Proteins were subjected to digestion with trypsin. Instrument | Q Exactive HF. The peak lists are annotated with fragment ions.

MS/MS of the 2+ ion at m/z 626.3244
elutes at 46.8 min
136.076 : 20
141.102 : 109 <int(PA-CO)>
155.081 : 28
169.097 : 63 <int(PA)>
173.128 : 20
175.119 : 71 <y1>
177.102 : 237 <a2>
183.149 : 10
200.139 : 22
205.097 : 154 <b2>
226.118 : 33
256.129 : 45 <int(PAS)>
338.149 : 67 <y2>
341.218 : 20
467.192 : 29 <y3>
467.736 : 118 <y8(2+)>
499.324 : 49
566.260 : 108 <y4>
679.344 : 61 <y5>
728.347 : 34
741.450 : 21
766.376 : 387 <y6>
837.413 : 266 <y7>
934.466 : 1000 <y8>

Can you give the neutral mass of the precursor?
Taking the proton mass 1.00728 off the m/z and then multiplying by 2 gives 1250.634 Da.

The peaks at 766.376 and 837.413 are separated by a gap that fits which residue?
The two peaks differ by 71.037; this matches alanine (A), residue mass 71.037.

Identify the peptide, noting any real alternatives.
1) GFLPASLVEM(diox)R [90%]

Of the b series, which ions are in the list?
b2.

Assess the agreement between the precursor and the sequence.
m/z calculated: 626.3237. Resulting error: +1.1 ppm.